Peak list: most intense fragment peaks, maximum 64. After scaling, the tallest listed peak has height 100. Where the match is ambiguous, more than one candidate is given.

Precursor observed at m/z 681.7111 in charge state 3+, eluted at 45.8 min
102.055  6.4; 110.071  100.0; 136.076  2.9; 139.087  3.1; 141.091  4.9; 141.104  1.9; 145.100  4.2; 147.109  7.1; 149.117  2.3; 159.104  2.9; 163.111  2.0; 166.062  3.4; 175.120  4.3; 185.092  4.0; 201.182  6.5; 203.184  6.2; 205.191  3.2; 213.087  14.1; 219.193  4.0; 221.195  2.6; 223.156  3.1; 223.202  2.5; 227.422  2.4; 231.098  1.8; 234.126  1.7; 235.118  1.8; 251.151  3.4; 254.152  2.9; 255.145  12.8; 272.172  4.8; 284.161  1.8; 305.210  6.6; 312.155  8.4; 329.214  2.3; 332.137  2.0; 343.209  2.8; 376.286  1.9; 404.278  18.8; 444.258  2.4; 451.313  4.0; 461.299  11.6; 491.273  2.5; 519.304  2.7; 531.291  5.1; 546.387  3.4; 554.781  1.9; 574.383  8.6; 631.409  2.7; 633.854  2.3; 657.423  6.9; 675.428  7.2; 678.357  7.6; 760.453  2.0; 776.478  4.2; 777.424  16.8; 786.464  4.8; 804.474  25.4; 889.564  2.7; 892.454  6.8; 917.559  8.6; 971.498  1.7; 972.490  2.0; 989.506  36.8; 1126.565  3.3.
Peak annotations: 175.12 is y1; 272.17 is y2; 343.21 is y3; 444.26 is y4; 531.29 is y5; 678.36 is y6; 777.42 is y7; 892.45 is y8; 989.51 is y9; 1126.57 is y10; 404.28 is b1; 461.30 is b2; 574.38 is b3; 675.43 is b4; 804.47 is b5; 917.56 is b6; 633.85 is b9(2+); 255.15 is y2-NH3; 971.50 is y9-H2O; 972.49 is y9-NH3; 554.78 is y10-H2O(2+); 657.42 is b4-H2O; 786.46 is b5-H2O; 376.29 is a1; 546.39 is a3; 776.48 is a5; 889.56 is a6; 185.09 is int. PD-CO; 213.09 is int. PD; 223.16 is int. LH-CO; 231.10 is int. TE; 235.12 is int. HP; 251.15 is int. LH; 312.16 is int. PDV; 102.06 is immonium E; 110.07 is immonium H
Top candidate: [iTRAQ8plex]-VGLTELHPDVFSTAPR (confident, 99%)
Mods: an iTRAQ 8-plex tag on the N-terminus
Calculated mass: 2042.1103 Da
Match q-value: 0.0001
From protein: Large ribosomal subunit protein uL4m (MRPL4, A0A8C2RMI1)
Position in protein: 274-289
Protein's organism: Capra hircus

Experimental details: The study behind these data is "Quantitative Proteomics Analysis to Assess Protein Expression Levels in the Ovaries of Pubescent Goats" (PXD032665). Organism of origin: Capra hircus. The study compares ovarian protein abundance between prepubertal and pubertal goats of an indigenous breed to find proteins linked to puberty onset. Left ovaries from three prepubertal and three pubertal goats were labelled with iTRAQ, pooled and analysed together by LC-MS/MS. Conditions of this sample: strain: Anhui white goat; material: ovary; itraq mix: prepubertal and pubertal ovaries. Proteins were subjected to digestion with trypsin. Instrument for these spectra: Q Exactive HF.